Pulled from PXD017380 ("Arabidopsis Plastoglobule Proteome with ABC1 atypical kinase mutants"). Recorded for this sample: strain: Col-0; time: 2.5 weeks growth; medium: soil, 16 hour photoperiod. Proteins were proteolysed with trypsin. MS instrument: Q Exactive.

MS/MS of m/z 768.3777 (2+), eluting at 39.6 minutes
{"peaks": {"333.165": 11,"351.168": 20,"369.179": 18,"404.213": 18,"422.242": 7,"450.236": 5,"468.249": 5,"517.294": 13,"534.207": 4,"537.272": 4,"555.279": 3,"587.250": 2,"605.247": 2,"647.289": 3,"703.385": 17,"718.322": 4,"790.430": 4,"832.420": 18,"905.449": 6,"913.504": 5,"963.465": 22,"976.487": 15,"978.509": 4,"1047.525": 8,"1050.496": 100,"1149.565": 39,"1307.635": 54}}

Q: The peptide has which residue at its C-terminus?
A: Lysine, written K.

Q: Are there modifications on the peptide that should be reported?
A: Nope.

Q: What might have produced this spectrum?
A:
#1 EVGTVSMEWLAGEK: 99%

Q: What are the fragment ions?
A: [(1050.496, "y9"), (1307.635, "y12"), (1149.565, "y10"), (963.465, "y8"), (369.179, "b4-H2O"), (404.213, "y4"), (832.420, "y7"), (703.385, "y6"), (517.294, "y5"), (468.249, "b5-H2O"), (534.207, "int(SMEW)"), (555.279, "b6-H2O")]

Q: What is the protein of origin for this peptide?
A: Protein MAINTENANCE OF PSII UNDER HIGH LIGHT 1 (MPH1, Q9FL44), residues 56 to 69 (shared; other genes: 2).

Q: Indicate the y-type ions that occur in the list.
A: y4, y5, y6, y7, y8, y9, y10 and y12.